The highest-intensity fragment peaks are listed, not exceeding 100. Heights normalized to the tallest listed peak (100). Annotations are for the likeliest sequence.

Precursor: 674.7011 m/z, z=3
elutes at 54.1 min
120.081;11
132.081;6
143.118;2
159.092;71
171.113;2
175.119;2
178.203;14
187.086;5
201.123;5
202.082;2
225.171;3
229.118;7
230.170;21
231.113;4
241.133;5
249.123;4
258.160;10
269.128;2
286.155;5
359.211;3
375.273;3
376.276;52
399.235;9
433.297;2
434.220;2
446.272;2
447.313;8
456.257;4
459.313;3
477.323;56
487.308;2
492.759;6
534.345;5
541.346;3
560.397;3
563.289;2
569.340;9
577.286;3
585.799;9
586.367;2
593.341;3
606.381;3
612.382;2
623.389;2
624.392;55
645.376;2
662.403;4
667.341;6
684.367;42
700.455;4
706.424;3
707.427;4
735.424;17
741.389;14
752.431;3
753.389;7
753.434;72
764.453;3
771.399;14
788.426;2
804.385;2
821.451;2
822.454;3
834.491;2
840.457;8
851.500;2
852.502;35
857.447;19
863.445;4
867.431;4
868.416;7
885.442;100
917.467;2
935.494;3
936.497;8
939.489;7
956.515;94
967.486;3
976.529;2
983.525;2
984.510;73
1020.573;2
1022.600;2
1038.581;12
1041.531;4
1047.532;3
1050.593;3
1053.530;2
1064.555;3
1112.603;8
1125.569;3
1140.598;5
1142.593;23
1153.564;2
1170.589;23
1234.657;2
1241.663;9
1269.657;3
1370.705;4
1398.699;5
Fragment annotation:
376.28: y_1+ +K[+229.1629]
477.32: y_2+ +T
624.39: y_3+ +F
753.43: y_4+ +E
852.50: y_5+ +V
1038.58: y_6+ +W
399.24: b_3+ +RIE
456.26: b_4+ +G
569.34: b_5+ +L
684.37: b_6+ +D
771.40: b_7+ +S
885.44: b_8+ +N
984.51: b_9+ +V
492.76: b_9++
1170.59: b_10+ +W
585.80: b_10++
1269.66: b_11+ +V
1398.70: b_12+ +E
459.31: y_2-H2O+
606.38: y_3-H2O+
735.42: y_4-H2O+
834.49: y_5-H2O+
1020.57: y_6-H2O+
1234.66: y_8-NH3+
667.34: b_6-NH3+
753.39: b_7-H2O+
867.43: b_8-H2O+
868.42: b_8-NH3+
434.22: b_8-H2O++
967.49: b_9-NH3+
1153.56: b_10-NH3+
577.29: b_10-NH3++
541.35: a_5+
857.45: a_8+
956.52: a_9+
1142.59: a_10+
1241.66: a_11+
1370.71: a_12+
143.12: internal-GL-CO
171.11: internal-GL
201.12: internal-LD-CO
202.08: internal-SN
229.12: internal-LD
231.11: internal-FT-H2O
249.12: internal-FT
258.16: internal-VW-CO
286.16: internal-VW
120.08: Imm-F
159.09: Imm-W
230.17: cleaved tag
Suggested sequence: RIEGLDSNVWVEFTK[+229.1629] - 99%
Theoretical neutral mass: 2021.0785 Da; Error: +1.5 ppm; Intensity explained: 83%; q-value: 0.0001; Protein match: Kynurenine--oxoglutarate transaminase 3 (Kyat3, Q71RI9); Protein positions: 45-59; Taxon: Mus musculus; Observed mass: 2021.081 Da; Order not shown by the fragments: R1-E3

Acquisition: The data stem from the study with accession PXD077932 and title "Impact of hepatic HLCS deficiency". Source organism: Mus musculus. Recorded for this sample: run type: fraction series; material: liver; genotype: Hlcs floxed; time: 24 h fasted; tmt mix: eGFP-injected control and iCre-injected Hlcs liver knockout; fraction: 1. enzyme=trypsin. Note that the data were acquired on Orbitrap Fusion Lumos with HCD fragmentation.